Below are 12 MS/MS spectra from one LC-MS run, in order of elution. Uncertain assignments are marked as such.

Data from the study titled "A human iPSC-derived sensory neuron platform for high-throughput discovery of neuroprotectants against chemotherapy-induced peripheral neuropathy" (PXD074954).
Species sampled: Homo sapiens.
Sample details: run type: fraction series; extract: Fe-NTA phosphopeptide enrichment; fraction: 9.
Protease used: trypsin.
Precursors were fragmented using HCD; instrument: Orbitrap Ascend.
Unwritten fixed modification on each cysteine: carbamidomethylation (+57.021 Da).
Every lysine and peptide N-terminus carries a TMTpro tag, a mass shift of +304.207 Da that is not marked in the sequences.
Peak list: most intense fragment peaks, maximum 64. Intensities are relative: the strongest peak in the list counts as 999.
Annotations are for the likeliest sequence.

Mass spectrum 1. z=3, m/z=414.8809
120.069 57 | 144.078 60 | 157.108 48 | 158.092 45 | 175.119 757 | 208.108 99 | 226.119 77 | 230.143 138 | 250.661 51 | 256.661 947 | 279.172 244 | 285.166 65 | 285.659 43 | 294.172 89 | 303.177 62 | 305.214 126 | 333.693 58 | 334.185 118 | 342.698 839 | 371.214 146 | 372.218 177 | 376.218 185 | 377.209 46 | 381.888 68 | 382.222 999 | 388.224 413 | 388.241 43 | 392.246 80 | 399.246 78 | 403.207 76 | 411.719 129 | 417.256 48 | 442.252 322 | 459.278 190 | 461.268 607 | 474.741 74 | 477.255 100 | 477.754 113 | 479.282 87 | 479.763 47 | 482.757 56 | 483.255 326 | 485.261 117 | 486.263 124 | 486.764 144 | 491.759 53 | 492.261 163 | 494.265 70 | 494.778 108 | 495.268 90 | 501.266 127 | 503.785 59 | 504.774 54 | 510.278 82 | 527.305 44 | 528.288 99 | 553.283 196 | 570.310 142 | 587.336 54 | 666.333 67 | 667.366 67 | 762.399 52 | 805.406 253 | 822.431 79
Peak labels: 157.108 -> y1-H2O, 158.092 -> y1-NH3, 175.119 -> y1, 226.119 -> int(PQ), 230.143 -> y4(2+), 285.166 -> int(AGR), 285.659 -> y5-NH3(2+), 294.172 -> y5(2+), 305.214 -> intact tag, 334.185 -> y6-NH3(2+), 342.698 -> y6(2+), 371.214 -> y3-NH3, 377.209 -> y7-H3PO4(2+), 382.222 -> prec-H3PO4(3+), 388.241 -> y3, 392.246 -> b1, 442.252 -> y4-NH3, 459.278 -> y4, 461.268 -> b2-H3PO4, 510.278 -> int(PQAGR), 570.310 -> y5-NH3, 587.336 -> y5, 667.366 -> y6-NH3
First choice: SS[Phospho]PQAGRR, high, 99%
Chemical formula: C41[13C]7H85N16[15N]2O18P | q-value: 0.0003 | Order not fixed by the main ion series: G6-R7

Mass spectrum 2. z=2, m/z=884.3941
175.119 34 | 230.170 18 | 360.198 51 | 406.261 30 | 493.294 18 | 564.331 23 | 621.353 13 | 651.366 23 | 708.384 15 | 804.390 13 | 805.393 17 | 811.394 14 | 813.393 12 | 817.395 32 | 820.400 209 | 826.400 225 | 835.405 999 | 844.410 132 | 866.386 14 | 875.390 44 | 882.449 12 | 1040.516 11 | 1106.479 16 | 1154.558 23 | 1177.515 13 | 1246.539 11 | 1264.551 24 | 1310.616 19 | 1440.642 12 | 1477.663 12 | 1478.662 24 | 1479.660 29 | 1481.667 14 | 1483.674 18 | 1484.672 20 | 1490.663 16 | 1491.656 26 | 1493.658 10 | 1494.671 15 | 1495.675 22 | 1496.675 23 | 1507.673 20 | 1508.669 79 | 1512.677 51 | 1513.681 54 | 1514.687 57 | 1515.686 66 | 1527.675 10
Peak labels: 175.119 -> y1, 360.198 -> y3, 406.261 -> b1, 493.294 -> b2, 564.331 -> b3, 621.353 -> b4, 708.384 -> b5, 835.405 -> prec-H3PO4(2+), 875.390 -> prec-H2O(2+), 882.449 -> b7, 1040.516 -> b9, 1106.479 -> y12-H3PO4, 1154.558 -> b10, 1177.515 -> y13-H3PO4, 1264.551 -> y14-H3PO4, 1310.616 -> b12-H3PO4
First choice: TSAGSSSGTNSS[Phospho]GQR, medium, 65%; TSAGSSSGTNS[Phospho]SGQR, very low, 35%

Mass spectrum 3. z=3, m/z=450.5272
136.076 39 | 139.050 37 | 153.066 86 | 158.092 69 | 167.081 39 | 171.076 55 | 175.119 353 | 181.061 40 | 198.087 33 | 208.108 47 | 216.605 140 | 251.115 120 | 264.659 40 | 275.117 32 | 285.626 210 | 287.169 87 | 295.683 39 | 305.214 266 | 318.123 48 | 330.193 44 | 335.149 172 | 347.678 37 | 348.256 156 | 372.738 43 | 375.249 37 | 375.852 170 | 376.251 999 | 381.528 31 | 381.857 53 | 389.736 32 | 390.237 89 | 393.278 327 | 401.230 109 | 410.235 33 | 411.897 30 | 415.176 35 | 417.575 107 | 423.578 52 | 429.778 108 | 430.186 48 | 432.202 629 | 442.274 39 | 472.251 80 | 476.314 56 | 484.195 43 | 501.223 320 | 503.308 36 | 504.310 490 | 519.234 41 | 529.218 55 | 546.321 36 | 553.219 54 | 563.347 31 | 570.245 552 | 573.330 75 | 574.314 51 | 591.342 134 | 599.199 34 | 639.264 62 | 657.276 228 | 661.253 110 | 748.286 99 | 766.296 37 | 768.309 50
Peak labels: 158.092 -> y1-NH3, 175.119 -> y1, 216.605 -> y3(2+), 251.115 -> y4-H3PO4(2+), 305.214 -> intact tag, 318.123 -> y2-NH3, 335.149 -> y2, 348.256 -> a1, 376.251 -> b1, 415.176 -> y3-NH3, 432.202 -> y3, 476.314 -> a2, 501.223 -> y4-H3PO4, 504.310 -> b2, 563.347 -> a3, 573.330 -> b3-H2O, 574.314 -> b3-NH3, 591.342 -> b3, 599.199 -> y4, 661.253 -> y5-H3PO4, 748.286 -> y6-H3PO4
First choice: AQSCS[Phospho]PCR, high, 99%
Chemical formula: C43[13C]7H86N15[15N]2O20PS2 | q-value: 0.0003 | Order not fixed by the main ion series: none

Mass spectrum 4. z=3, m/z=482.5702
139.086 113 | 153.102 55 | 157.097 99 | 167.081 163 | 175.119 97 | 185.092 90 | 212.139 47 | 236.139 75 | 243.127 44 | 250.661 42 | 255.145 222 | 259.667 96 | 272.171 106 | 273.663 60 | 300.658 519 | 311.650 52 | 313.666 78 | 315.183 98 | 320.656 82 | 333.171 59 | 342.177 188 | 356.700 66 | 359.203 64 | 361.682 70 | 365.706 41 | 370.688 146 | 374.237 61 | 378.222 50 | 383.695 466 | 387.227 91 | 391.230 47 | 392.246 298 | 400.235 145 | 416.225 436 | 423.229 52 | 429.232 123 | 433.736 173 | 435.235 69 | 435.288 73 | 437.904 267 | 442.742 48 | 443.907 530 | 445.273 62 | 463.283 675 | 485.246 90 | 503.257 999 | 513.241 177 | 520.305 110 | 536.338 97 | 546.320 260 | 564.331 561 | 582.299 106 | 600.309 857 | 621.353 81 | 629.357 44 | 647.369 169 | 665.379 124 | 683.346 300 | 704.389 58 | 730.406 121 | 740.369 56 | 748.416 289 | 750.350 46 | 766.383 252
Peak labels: 157.097 -> int(PS-CO), 167.081 -> int(PS-H2O), 175.119 -> y1, 185.092 -> int(PS), 243.127 -> y5-H2O(2+), 255.145 -> y2-NH3, 272.171 -> y2, 300.658 -> y6(2+), 342.177 -> y3-NH3, 359.203 -> y3, 392.246 -> b1, 416.225 -> y4, 435.288 -> a2, 445.273 -> b2-H2O, 463.283 -> b2, 485.246 -> y5-H2O, 503.257 -> y5, 536.338 -> a3, 546.320 -> b3-H2O, 564.331 -> b3, 582.299 -> y6-H2O, 600.309 -> y6, 647.369 -> b4-H2O, 665.379 -> b4, 683.346 -> y7-H3PO4, 748.416 -> b5-H3PO4
First choice: SATTT[Phospho]PSGSPR, high, 98%
Chemical formula: C50[13C]7H98N15[15N]2O24P | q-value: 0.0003 | Order not fixed by the main ion series: none

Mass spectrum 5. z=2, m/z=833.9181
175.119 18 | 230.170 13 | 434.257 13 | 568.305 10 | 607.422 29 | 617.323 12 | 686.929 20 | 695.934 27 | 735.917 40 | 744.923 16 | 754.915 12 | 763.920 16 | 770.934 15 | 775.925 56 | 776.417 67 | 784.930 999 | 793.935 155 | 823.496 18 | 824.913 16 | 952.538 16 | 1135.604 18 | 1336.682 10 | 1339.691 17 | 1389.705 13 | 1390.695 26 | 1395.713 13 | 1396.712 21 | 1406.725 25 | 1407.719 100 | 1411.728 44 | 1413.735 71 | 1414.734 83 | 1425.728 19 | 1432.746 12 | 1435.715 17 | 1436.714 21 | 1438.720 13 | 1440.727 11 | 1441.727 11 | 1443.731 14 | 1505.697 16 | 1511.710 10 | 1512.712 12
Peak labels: 175.119 -> y1, 434.257 -> b1, 568.305 -> y7-H3PO4(2+), 607.422 -> y2, 617.323 -> b3-H3PO4, 784.930 -> prec-H3PO4(2+), 823.496 -> y4, 824.913 -> prec-H2O(2+), 952.538 -> y5, 1135.604 -> y7-H3PO4
First choice: ENS[Phospho]ESEKR, high, 99%
Chemical formula: C53[13C]14H114N15[15N]4O27P | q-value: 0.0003 | Order not fixed by the main ion series: N2-S3, S5-E6

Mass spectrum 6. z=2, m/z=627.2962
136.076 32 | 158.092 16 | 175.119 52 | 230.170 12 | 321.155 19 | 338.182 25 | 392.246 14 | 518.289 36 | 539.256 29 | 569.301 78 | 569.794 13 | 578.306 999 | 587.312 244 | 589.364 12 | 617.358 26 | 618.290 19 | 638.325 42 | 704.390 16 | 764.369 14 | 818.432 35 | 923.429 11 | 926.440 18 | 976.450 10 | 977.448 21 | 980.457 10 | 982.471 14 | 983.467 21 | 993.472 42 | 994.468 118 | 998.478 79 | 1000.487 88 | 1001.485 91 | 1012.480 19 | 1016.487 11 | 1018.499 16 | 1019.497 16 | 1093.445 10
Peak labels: 136.076 -> imm. Y, 158.092 -> y1-NH3, 175.119 -> y1, 321.155 -> y2-NH3, 338.182 -> y2, 392.246 -> b1, 518.289 -> b3-H3PO4, 539.256 -> y4, 578.306 -> prec-H3PO4(2+), 617.358 -> b4-H3PO4, 618.290 -> prec-H2O(2+), 638.325 -> y5, 704.390 -> b5-H3PO4, 764.369 -> y7-H3PO4, 818.432 -> b6-H3PO4
First choice: SGS[Phospho]VSNYR, high, 98%
Chemical formula: C43[13C]7H82N13[15N]2O20P | Order not fixed by the main ion series: G2-S3, S5-N6

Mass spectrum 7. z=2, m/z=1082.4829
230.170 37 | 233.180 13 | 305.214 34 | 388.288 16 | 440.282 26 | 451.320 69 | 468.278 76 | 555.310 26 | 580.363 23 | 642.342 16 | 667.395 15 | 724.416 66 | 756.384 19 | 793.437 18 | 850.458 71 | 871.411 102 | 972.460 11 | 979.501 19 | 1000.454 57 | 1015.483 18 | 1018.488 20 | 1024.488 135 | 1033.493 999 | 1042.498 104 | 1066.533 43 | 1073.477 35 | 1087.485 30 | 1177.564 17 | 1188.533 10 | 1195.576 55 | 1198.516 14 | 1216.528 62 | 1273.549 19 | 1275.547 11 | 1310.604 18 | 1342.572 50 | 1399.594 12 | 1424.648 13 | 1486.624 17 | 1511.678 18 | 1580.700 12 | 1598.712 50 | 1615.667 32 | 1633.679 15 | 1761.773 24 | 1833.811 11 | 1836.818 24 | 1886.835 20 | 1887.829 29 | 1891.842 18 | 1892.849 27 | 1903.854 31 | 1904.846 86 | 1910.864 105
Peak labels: 305.214 -> intact tag, 440.282 -> a1, 451.320 -> y1, 468.278 -> b1, 555.310 -> b2, 580.363 -> y2, 642.342 -> b3, 667.395 -> y3, 724.416 -> y4, 756.384 -> b4, 793.437 -> y5-H3PO4, 850.458 -> y6-H3PO4, 871.411 -> b5, 972.460 -> a6, 979.501 -> y7-H3PO4, 1000.454 -> b6, 1033.493 -> prec-H3PO4(2+), 1066.533 -> y8-H3PO4, 1073.477 -> prec-H2O(2+), 1087.485 -> b7, 1188.533 -> a8, 1195.576 -> y9-H3PO4, 1198.516 -> b8-H2O, 1216.528 -> b8, 1273.549 -> b9, 1275.547 -> y9-H2O, 1310.604 -> y10-H3PO4, 1342.572 -> b10-H3PO4, 1399.594 -> b11-H3PO4, 1424.648 -> y11-H3PO4, 1486.624 -> b12-H3PO4, 1511.678 -> y12-H3PO4, 1598.712 -> y13-H3PO4, 1615.667 -> b13-H3PO4
First choice: YSSNDESEGS[Phospho]GSEK, high, 99%
Chemical formula: C73[13C]14H137N18[15N]4O39P | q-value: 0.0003 | Order not fixed by the main ion series: none

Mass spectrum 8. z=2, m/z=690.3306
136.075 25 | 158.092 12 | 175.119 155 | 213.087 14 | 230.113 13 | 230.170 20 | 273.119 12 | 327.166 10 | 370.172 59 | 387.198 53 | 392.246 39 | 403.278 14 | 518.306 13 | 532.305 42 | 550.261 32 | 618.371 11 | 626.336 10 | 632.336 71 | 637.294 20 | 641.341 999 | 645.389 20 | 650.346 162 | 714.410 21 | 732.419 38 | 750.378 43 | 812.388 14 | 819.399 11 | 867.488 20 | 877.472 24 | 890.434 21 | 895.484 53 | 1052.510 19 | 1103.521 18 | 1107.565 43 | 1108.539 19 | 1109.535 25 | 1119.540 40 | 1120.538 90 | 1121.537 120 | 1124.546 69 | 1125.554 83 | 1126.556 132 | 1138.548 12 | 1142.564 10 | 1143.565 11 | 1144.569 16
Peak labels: 136.075 -> imm. Y, 158.092 -> y1-NH3, 175.119 -> y1, 213.087 -> int(PD), 273.119 -> y2-NH3, 370.172 -> y3-NH3, 387.198 -> y3, 392.246 -> b1, 532.305 -> b3-H3PO4, 550.261 -> y4, 637.294 -> y5, 641.341 -> prec-H3PO4(2+), 645.389 -> b4-H3PO4, 732.419 -> b5-H3PO4, 750.378 -> y6, 812.388 -> b5-H2O, 819.399 -> y7-H3PO4, 890.434 -> y8-H3PO4, 895.484 -> b6-H3PO4, 1107.565 -> b8-H3PO4
First choice: SAS[Phospho]LSYPDR, high, 99%
Chemical formula: C50[13C]7H92N13[15N]2O22P | Order not fixed by the main ion series: A2-S3, P7-D8

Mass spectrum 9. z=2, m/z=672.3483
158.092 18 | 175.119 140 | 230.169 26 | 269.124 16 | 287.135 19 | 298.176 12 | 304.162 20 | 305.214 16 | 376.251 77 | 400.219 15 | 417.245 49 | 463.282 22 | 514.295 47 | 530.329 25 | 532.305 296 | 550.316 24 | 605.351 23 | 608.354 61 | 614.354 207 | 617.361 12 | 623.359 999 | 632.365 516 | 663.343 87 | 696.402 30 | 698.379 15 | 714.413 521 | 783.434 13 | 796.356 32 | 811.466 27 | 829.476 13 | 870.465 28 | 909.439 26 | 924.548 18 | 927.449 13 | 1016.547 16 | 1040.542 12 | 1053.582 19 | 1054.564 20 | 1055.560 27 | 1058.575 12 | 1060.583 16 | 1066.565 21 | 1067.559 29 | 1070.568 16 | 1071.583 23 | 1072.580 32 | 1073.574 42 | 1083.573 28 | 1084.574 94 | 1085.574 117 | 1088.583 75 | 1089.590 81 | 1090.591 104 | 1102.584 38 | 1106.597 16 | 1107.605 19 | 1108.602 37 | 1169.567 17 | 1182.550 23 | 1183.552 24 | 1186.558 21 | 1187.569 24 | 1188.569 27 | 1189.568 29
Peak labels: 158.092 -> y1-NH3, 175.119 -> y1, 287.135 -> y2-NH3, 298.176 -> int(PSL), 304.162 -> y2, 305.214 -> intact tag, 376.251 -> b1, 400.219 -> y3-NH3, 417.245 -> y3, 463.282 -> b2, 530.329 -> y4, 532.305 -> b3-H3PO4, 617.361 -> y5, 623.359 -> prec-H3PO4(2+), 663.343 -> prec-H2O(2+), 696.402 -> y6-H2O, 714.413 -> y6, 783.434 -> y7-H3PO4, 796.356 -> b5-H2O, 829.476 -> b6-H3PO4, 870.465 -> y8-H3PO4, 909.439 -> b6-H2O, 927.449 -> b6, 1040.542 -> b7, 1169.567 -> b8
First choice: ASS[Phospho]PSLIER, high, 99%
Chemical formula: C48[13C]7H96N13[15N]2O21P | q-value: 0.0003 | Order not fixed by the main ion series: none

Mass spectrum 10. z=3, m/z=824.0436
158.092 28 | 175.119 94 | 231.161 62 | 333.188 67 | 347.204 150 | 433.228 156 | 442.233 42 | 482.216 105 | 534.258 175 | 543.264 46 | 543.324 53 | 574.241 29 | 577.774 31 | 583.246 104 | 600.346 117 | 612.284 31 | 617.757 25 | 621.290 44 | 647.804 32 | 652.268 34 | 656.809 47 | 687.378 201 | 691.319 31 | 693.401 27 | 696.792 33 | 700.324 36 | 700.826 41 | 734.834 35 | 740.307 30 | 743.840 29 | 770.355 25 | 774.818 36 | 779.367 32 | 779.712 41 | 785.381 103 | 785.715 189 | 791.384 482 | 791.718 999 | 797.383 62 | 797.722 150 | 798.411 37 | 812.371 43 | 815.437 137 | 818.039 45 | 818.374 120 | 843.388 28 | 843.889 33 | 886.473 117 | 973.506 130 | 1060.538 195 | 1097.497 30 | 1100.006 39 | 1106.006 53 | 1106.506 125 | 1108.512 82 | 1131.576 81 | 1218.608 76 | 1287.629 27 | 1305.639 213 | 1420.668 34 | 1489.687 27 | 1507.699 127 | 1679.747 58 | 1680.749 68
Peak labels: 158.092 -> y1-NH3, 175.119 -> y1, 231.161 -> b1(2+), 333.188 -> y3, 347.204 -> b3-H3PO4(2+), 433.228 -> b5-H3PO4(2+), 482.216 -> b5(2+), 534.258 -> b7-H3PO4(2+), 543.324 -> y5, 574.241 -> b7-H2O(2+), 577.774 -> b8-H3PO4(2+), 583.246 -> b7(2+), 600.346 -> y6, 617.757 -> b8-H2O(2+), 621.290 -> b9-H3PO4(2+), 656.809 -> b10-H3PO4(2+), 687.378 -> y7, 693.401 -> b3-H3PO4, 696.792 -> b10-H2O(2+), 700.324 -> b11-H3PO4(2+), 700.826 -> b11-H3PO4(2+) iso1, 740.307 -> b11-H2O(2+), 743.840 -> b12-H3PO4(2+), 791.384 -> b3, 798.411 -> y8-NH3, 815.437 -> y8, 818.039 -> prec-H2O(3+), 818.374 -> prec-NH3(3+), 843.388 -> b14-H3PO4(2+), 843.889 -> b14-H3PO4(2+) iso1, 886.473 -> y9, 973.506 -> y10, 1060.538 -> y11, 1131.576 -> y12, 1218.608 -> y13, 1287.629 -> y14-H2O, 1305.639 -> y14, 1420.668 -> y15, 1489.687 -> y16-H2O, 1507.699 -> y16, 1679.747 -> y18, 1680.749 -> y18 iso1
First choice: RYS[Phospho]GDSDSSASSAQSGPLGTR, high, 99%
Chemical formula: C90[13C]7H158N29[15N]2O42P | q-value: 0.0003 | Order not fixed by the main ion series: Y2-S3, G4-D5, P17-L18, G19-T20

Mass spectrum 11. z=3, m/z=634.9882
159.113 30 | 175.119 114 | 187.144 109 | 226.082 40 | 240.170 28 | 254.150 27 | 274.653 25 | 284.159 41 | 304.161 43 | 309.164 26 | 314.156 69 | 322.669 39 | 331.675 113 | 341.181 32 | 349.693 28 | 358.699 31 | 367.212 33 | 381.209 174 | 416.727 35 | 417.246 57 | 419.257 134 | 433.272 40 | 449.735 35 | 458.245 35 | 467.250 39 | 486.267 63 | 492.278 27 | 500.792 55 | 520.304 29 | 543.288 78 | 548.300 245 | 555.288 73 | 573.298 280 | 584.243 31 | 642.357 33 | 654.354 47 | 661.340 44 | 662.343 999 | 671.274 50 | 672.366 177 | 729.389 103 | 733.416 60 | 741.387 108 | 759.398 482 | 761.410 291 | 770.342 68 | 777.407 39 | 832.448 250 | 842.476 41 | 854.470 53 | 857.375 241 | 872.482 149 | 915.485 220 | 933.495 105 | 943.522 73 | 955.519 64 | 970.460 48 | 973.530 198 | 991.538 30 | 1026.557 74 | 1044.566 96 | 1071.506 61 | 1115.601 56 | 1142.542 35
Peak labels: 175.119 -> y1, 304.161 -> y2, 417.246 -> y3, 419.257 -> b1, 486.267 -> y4-H3PO4, 520.304 -> a2, 548.300 -> b2, 573.298 -> y5-H3PO4, 584.243 -> y4, 662.343 -> b3, 671.274 -> y5, 672.366 -> y6-H3PO4, 733.416 -> a4, 759.398 -> y7-H3PO4, 761.410 -> b4, 770.342 -> y6, 832.448 -> b5, 857.375 -> y7, 872.482 -> y8-H3PO4, 915.485 -> b6-H2O, 933.495 -> b6, 970.460 -> y8, 973.530 -> y9-H3PO4, 1044.566 -> y10-H3PO4, 1071.506 -> y9, 1115.601 -> b8-H2O, 1142.542 -> y10
First choice: NENVATLSVSS[Phospho]LER, high, 98%
Chemical formula: C70[13C]7H133N20[15N]2O31P | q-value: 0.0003 | Order not fixed by the main ion series: none

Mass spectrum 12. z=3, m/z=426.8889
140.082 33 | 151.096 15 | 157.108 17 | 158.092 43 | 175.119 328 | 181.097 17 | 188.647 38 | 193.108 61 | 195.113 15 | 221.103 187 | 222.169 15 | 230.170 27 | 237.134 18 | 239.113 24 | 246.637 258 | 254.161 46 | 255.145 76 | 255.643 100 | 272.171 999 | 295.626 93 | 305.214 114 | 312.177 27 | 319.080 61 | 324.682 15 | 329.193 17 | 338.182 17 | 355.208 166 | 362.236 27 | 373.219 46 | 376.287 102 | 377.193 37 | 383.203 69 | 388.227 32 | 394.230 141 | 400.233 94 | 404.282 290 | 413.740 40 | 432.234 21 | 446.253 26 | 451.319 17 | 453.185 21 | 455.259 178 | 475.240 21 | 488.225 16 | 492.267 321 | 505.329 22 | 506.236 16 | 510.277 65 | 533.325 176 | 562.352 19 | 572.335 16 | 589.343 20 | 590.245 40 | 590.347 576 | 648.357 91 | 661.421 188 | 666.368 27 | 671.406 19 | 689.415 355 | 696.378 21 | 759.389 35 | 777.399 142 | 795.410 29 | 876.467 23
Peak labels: 157.108 -> y1-H2O, 158.092 -> y1-NH3, 175.119 -> y1, 237.134 -> int(VH), 246.637 -> y4-H3PO4(2+), 254.161 -> y2-H2O, 255.145 -> y2-NH3, 272.171 -> y2, 295.626 -> y4(2+), 305.214 -> intact tag, 319.080 -> int(HT[Phospho]), 324.682 -> y6-H3PO4(2+), 355.208 -> y3-H3PO4, 376.287 -> a1, 394.230 -> prec-H3PO4(3+), 404.282 -> b1, 413.740 -> b5(2+), 453.185 -> y3, 455.259 -> b6-H3PO4(2+), 492.267 -> y4-H3PO4, 505.329 -> a2, 533.325 -> b2, 562.352 -> a3, 572.335 -> b3-H2O, 590.245 -> y4, 590.347 -> b3, 648.357 -> y6-H3PO4, 661.421 -> a4, 671.406 -> b4-H2O, 689.415 -> b4, 777.399 -> y7-H3PO4
First choice: VEGVHT[Phospho]PR, high, 99%
Chemical formula: C46[13C]7H89N14[15N]2O18P | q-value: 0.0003 | Order not fixed by the main ion series: none